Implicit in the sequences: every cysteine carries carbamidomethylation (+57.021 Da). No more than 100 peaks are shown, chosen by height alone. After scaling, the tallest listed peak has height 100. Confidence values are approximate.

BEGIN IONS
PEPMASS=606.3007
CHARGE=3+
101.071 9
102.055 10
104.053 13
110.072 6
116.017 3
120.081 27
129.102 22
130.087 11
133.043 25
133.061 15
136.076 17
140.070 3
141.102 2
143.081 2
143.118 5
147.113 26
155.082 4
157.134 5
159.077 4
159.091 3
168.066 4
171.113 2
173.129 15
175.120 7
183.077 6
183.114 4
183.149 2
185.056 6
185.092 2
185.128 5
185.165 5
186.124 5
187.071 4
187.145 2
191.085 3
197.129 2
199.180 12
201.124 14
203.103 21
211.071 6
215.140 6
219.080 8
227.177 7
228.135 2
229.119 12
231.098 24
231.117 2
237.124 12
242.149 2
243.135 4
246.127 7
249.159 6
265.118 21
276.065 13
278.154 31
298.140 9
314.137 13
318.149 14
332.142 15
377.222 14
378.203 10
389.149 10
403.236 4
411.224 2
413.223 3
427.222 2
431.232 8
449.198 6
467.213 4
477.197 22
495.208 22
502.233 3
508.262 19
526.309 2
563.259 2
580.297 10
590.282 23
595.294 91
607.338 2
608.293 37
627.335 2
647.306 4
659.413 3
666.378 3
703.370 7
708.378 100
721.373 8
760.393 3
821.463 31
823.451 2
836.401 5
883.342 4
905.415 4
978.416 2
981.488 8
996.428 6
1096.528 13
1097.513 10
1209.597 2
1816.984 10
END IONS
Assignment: TETYIIDCLISMVMK
Confidence: confident, 99%
Could also be: none
Mods: only the fixed ones
Elemental formula: C79H133N17O25S3
Explained intensity: 76%
Bonds covered: 13 of 14
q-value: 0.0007
Neutral mass: 1815.880 Da
Order not fixed by the main ion series: T1-E2
Ions assigned: 147.113 y1+, 278.154 y2+, 377.222 y3+, 508.262 y4+, 595.294 y5+, 708.378 y6+, 821.463 y7+, 981.488 y8+, 1096.528 y9+, 1209.597 y10+, 231.098 b2+, 332.142 b3+, 495.208 b4+, 608.293 b5+, 721.373 b6+, 836.401 b7+, 996.428 b8+, 129.102 y1-H2O+, 130.087 y1-NH3+, 314.137 b3-H2O+, 477.197 b4-H2O+, 590.282 b5-H2O+, 703.370 b6-H2O+, 978.416 b8-H2O+, 203.103 a2+, 467.213 a4+, 580.297 a5+, 173.129 int IS-CO, 183.114 int IS-H2O, 191.085 int SM-CO, 199.180 int II-CO, 201.124 int IS, 219.080 int SM, 227.177 int II, 229.119 int ID, 231.117 int MV, 237.124 int TY-CO, 265.118 int TY, 276.065 int DC, 318.149 int SMV, 378.203 int TYI, 389.149 int IDC, 431.232 int ISMV, 502.233 int IIDC, 102.055 imm(E), 104.053 imm(M), 133.043 imm(C(cam)), 136.076 imm(Y)

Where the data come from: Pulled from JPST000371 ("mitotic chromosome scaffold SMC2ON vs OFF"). Sample source (organism): Gallus gallus. The protease used was trypsin. MS instrument: LTQ Orbitrap Velos.